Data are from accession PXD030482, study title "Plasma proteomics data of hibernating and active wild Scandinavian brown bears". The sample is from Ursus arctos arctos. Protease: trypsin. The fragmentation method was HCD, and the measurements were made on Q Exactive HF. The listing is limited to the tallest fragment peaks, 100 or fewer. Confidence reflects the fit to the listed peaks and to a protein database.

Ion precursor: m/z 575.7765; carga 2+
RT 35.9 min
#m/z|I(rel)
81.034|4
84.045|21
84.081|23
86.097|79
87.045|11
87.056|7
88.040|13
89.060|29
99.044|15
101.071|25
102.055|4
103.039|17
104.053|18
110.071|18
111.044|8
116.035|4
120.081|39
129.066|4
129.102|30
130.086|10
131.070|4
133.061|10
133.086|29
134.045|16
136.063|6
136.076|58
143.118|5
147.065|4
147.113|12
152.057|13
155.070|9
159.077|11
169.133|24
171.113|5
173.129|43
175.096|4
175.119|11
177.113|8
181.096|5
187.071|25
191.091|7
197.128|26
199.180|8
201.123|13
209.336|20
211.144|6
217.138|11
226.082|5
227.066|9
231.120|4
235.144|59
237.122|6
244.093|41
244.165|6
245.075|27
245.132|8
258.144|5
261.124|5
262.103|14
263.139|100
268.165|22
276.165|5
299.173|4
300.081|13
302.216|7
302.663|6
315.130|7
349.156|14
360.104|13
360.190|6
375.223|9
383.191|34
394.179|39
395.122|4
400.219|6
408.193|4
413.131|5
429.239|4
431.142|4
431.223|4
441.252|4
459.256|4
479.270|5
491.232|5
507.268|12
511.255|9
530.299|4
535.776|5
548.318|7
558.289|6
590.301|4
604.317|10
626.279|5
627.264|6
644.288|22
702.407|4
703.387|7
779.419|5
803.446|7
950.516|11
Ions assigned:
84.045	Imm-Q-17
86.097	Imm-L/I
88.040	Imm-D
101.071	Imm-Q
104.053	Imm-M
116.035	y1-18
134.045	y1
136.076	Imm-Y
235.144	a2
244.093	y2-18
245.075	y2-17
245.132	b2-18
262.103	y2
263.139	b2
268.165	PVA internal
315.130	ADQ internal
360.104	y3-17
383.191	PVAD internal
394.179	b3
431.142	y4-17
441.252	VMLP internal
479.270	a4
507.268	b4
511.255	PVADQ internal
604.317	b5
626.279	y6-18
627.264	y6-17
644.288	y6
703.387	b6
Best hit: YVMLPVADQD
Reliability: near certain
Other possibilities: -
Modifications: none; Formula: C51H79N11O17S; Calculated monoisotopic mass: 1149.5376 Da; Precursor mass error: +0.7 ppm; Share of listed intensity explained: 48%; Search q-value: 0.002; Observed mass: 1149.538 Da; Residues the ladder does not order: Y1-V2, A7-D8